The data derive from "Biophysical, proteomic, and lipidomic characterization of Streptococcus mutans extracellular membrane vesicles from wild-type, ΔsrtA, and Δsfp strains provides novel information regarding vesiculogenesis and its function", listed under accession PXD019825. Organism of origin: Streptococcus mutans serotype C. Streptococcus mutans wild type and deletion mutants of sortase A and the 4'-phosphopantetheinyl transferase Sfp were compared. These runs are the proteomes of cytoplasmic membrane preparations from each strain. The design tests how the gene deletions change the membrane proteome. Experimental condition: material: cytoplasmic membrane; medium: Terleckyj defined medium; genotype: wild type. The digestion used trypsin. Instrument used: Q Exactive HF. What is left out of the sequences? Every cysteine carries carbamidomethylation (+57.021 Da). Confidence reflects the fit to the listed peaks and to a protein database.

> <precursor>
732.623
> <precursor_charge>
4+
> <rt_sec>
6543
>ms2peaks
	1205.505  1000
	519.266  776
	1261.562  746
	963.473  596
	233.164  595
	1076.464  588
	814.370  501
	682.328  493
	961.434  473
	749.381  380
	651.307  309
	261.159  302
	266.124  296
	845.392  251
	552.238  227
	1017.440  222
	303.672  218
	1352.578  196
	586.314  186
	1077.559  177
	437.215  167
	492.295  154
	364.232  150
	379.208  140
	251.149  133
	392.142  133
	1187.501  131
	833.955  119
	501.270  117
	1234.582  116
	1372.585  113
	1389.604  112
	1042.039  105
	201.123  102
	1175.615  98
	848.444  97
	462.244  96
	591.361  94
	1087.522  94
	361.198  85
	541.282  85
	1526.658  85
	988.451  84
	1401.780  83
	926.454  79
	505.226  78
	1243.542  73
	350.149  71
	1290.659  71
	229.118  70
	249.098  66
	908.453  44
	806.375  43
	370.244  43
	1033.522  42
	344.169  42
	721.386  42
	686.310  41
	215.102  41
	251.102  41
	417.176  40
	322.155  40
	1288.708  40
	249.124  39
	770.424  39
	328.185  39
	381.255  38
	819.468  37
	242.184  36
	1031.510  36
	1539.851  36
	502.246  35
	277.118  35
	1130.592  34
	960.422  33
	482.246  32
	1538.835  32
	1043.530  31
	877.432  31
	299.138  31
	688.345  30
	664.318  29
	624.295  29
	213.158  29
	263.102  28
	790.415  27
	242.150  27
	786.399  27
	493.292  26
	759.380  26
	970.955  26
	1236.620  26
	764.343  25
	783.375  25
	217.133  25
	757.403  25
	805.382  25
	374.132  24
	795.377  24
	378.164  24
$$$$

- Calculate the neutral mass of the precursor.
  2926.463 Da, obtained as 4 × (m/z − 1.00728).

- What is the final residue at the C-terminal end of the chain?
  Arginine (R).

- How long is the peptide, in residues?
  24 amino acid residues.

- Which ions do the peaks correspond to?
  242.184 = b2; 328.185 = int(VDL); 344.169 = y2-NH3; 361.198 = y2; 364.232 = int(LIH); 370.244 = b3; 378.164 = int(DYV); 379.208 = int(IHQ); 417.176 = int(PFGD); 462.244 = y3; 482.246 = b8++; 502.246 = y4-NH3; 519.266 = y4; 586.314 = b5; 664.318 = y5-H2O; 682.328 = y5; 686.310 = y11-H2O++; 721.386 = a6; 749.381 = b6; 833.955 = b14++; 845.392 = y6; 848.444 = b7; 926.454 = y15++; 960.422 = y7; 963.473 = b8; 1017.440 = y8; 1031.510 = y17-H2O++; 1033.522 = b18-NH3++; 1042.039 = b18++; 1175.615 = b10; 1243.542 = y10-H2O; 1261.562 = y10; 1288.708 = b11; 1372.585 = y11-NH3; 1389.604 = y11; 1401.780 = b12; 1526.658 = y12; 1538.835 = b13; 1539.851 = b13 isotope

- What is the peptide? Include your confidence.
  1) KLQTDYVDLVLIHQPFGDYYGTWR: firm
Another precursor seems to contribute: LFEDFYVDFDR/2 at m/z 733.33, with 261.159 = b2; 437.215 = y3; 505.226 = b4; 552.238 = y4; 651.307 = y5; 814.370 = y6; 961.434 = y7; 1076.464 = y8; 1205.505 = y9; 1352.578 = y10